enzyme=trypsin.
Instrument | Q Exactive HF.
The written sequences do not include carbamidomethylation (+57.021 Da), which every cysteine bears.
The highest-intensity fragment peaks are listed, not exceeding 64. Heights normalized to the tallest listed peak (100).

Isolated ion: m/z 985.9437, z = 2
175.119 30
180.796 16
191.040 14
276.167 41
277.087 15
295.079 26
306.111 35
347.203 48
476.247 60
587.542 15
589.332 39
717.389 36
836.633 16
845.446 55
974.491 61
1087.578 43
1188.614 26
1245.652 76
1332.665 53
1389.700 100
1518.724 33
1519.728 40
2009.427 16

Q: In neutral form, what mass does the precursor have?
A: 1969.873 Da, calculated as (m/z − 1.00728) × 2.

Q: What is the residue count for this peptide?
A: Residues: 18.

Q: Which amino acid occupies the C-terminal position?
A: The residue is arginine (R).

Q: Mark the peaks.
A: {"175.119": "y1", "276.167": "y2", "277.087": "internal-M[+15.9949]E", "295.079": "internal-M[+15.9949]M[+15.9949]", "306.111": "b3", "347.203": "y3", "476.247": "y4", "589.332": "y5", "717.389": "y6", "845.446": "y7", "974.491": "y8", "1087.578": "y9", "1188.614": "y10", "1245.652": "y11", "1332.665": "y12", "1389.700": "y13"}

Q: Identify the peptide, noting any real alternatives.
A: SAM[+15.9949]M[+15.9949]EGSGTLEQQLEATR (almost certain)

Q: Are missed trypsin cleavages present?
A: No missed sites.

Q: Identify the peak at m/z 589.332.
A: The peak at m/z 589.332 belongs to y5, i.e. the last 5 residues (LEATR), charge 1+.

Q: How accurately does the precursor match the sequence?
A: Theoretical m/z 985.9433; mass error +0.4 ppm.